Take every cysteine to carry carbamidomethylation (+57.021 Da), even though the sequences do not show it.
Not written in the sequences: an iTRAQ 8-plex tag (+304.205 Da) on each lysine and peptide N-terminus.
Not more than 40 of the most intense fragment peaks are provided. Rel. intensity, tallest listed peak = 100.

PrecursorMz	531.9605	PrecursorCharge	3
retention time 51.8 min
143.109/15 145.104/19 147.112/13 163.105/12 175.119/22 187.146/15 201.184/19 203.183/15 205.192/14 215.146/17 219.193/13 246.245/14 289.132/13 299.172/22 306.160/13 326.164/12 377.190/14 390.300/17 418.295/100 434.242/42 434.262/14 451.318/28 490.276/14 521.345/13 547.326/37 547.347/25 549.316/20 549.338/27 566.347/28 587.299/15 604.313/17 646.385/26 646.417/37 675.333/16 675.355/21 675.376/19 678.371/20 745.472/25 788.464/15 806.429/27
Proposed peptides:
- LMEQLANLAMR [fairly high, 95%]
- LMEQLANIAMR [very low, 5%]
Mass alone cannot separate the I and L versions.
Mods: only the fixed ones
Molecular formula: C61[13C]7H120N19[15N]O19S2
Calculated monoisotopic mass: 1592.8685 Da
Bond coverage: 10 of 10
Measured neutral mass: 1592.860 Da
Order taken from the database: none
Interpreted peaks (best match): 175.119 y1, 289.132 y2-NH3, 306.160 y2, 377.190 y3, 390.300 a1, 418.295 b1, 490.276 y4, 521.345 a2, 549.338 b2, 587.299 y5-NH3, 604.313 y5, 675.355 y6, 678.371 b3, 806.429 b4

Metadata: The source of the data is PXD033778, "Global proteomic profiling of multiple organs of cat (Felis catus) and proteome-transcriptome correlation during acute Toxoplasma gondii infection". The sample is from Felis catus. Sample conditions: time: 7 days post-infection. The proteins had been digested by trypsin. The peptides were measured on TripleTOF 5600.